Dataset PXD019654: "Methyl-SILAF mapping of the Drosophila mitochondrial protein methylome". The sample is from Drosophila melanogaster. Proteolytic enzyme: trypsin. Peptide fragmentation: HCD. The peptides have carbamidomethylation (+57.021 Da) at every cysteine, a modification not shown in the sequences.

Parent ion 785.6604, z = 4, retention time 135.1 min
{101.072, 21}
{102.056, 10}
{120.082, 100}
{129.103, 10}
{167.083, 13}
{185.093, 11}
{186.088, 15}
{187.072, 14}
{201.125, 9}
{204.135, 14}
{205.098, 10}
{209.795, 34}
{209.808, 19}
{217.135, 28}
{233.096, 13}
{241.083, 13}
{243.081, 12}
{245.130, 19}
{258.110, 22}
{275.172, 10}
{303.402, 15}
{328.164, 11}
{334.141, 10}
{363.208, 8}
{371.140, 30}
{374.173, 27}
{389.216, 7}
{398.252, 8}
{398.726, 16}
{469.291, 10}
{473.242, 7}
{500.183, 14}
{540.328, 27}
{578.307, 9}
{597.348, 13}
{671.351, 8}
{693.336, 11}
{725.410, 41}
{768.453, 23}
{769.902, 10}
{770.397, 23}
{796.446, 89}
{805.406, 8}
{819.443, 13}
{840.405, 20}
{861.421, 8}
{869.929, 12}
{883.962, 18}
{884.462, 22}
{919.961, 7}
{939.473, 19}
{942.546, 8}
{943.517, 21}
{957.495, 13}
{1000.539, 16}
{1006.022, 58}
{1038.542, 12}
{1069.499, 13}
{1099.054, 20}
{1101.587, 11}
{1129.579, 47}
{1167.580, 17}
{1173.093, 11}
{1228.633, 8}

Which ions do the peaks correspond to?
y2 204.14 | y3 275.17 | y4 389.22 | y10 1069.50 | y14++ 769.90 | y15++ 819.44 | y16++ 883.96 | y17++ 957.50 | y18++ 1006.02 | y20++ 1099.05 | b3 398.25 | b4 469.29 | b5 540.33 | b6 597.35 | b7 725.41 | b7++ 363.21 | b8 796.45 | b8++ 398.73 | b9 943.52 | b10 1000.54 | b11 1129.58 | y1-H2O 129.10 | a8 768.45 | a11 1101.59 | internal PS-H2O 167.08 | internal PS 185.09 | internal GQ 186.09 | internal GE 187.07 | internal SI 201.13 | internal FG 205.10 | internal PF-CO 217.14 | internal PF 245.13 | internal QAAG 328.16 | internal FGE 334.14 | internal EPF 374.17 | internal PFEV 473.24 | immonium Q 101.07 | immonium E 102.06 | immonium F 120.08 | y16++ iso1 884.46

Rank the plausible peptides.
RLQAAGQAFGEPFEVSILRPSDFSFNAGK
Probability: 99%

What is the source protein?
Dipeptidase B, isoform A (Dip-B, Q9VFQ9), residues 402 to 430.